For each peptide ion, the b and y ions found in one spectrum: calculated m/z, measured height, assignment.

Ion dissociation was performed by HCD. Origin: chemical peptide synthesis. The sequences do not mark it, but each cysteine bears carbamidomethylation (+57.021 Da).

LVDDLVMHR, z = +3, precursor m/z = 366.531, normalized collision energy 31
175.12,31% = y1
213.16,10% = b2
222.11,3% = y3^2+
271.65,5% = y4^2+
312.18,23% = y2
328.19,10% = b3
385.70,4% = y6^2+
443.21,100% = b4
492.75,2% = y8^2+
542.29,65% = y4
655.37,22% = b6
770.40,16% = y6
885.42,17% = y7

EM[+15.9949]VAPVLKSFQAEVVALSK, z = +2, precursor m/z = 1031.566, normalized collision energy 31
147.11,19% = y1
234.14,43% = y2
277.09,43% = b2
347.23,29% = y3
376.15,48% = b3
418.27,48% = y4
447.19,33% = b4
517.33,29% = y5
616.40,14% = y6
643.31,10% = b6
710.41,10% = y13^2+
723.87,19% = b13^2+
756.40,19% = b7
773.40,24% = b14^2+
808.47,100% = y15^2+
816.48,10% = y8
822.94,14% = b15^2+
843.99,29% = y16^2+
858.46,10% = b16^2+
893.53,10% = y17^2+
1091.61,14% = y10
1118.59,10% = b10
1178.64,52% = y11
1246.65,5% = b11
1306.74,38% = y12
1419.82,29% = y13
1615.94,100% = y15
1644.87,10% = b15
1686.98,5% = y16
1786.05,10% = y17

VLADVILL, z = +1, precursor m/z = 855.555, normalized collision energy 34
213.16,31% = b2
245.19,4% = y2
284.20,7% = b3
399.22,100% = b4
498.29,63% = b5
611.38,24% = b6
724.46,3% = b7

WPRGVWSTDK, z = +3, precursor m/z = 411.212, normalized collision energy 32
147.11,54% = y1
262.14,50% = y2
298.67,4% = b5^2+
363.19,24% = y3
450.22,52% = y4
474.75,3% = y8^2+
497.26,3% = b4
523.27,100% = y9^2+
596.33,23% = b5
636.30,9% = y5
782.41,1% = b6
792.39,4% = y7

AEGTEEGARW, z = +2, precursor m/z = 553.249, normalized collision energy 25
201.09,85% = b2
205.10,10% = y1
258.11,15% = b3
359.16,14% = b4
361.20,9% = y2
374.17,4% = y6^2+
424.70,3% = y7^2+
432.24,6% = y3
451.20,4% = b9^2+
453.21,12% = y8^2+
488.20,6% = b5
489.26,45% = y4
517.73,12% = y9^2+
617.24,3% = b6
618.30,40% = y5
747.34,38% = y6
848.39,13% = y7
901.40,7% = b9
905.41,100% = y8
1034.45,2% = y9

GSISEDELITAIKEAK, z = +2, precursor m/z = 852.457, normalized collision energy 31
145.06,2% = b2
147.11,15% = y1
218.15,29% = y2
258.14,11% = b3
345.18,20% = b4
347.19,22% = y3
474.22,5% = b5
475.29,55% = y4
558.34,2% = y10^2+
588.37,26% = y5
589.25,7% = b6
615.85,6% = y11^2+
659.41,35% = y6
680.37,7% = y12^2+
718.29,10% = b7
723.89,43% = y13^2+
760.46,100% = y7
780.43,13% = y14^2+
823.95,5% = y15^2+
831.37,12% = b8
873.54,79% = y8
944.46,4% = b9
986.62,52% = y9
1115.67,30% = y10
1229.63,7% = b12
1230.69,50% = y11
1359.74,24% = y12
1446.77,37% = y13
1486.76,2% = b14

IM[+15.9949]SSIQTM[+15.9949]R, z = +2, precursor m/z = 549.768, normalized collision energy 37
175.12,29% = y1
261.13,64% = b2
322.15,7% = y2
348.16,11% = b3
423.20,36% = y3
435.19,7% = b4
551.26,57% = y4
664.34,25% = y5
751.38,36% = y6
838.41,100% = y7
985.44,14% = y8

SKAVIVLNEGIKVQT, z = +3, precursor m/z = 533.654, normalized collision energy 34
120.07,43% = y1
216.13,28% = b2
248.12,11% = y2
287.17,15% = b3
299.70,3% = b6^2+
347.19,7% = y3
386.24,41% = b4
475.29,44% = y4
477.78,2% = b9^2+
499.32,83% = b5
588.37,13% = y5
598.39,100% = b6
645.39,43% = y6
676.42,2% = b13^2+
711.48,22% = b7
740.45,2% = b14^2+
774.44,13% = y7
825.52,9% = b8
888.48,15% = y8
954.56,2% = b9
1001.56,3% = y9
1011.58,3% = b10
1124.67,3% = b11

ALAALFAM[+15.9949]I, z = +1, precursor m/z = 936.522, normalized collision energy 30
185.13,15% = b2
256.17,65% = b3
279.14,54% = y2
327.20,100% = b4
350.17,27% = y3
440.29,49% = b5
497.24,22% = y4
587.36,32% = b6
610.33,7% = y5
658.39,15% = b7
805.43,5% = b8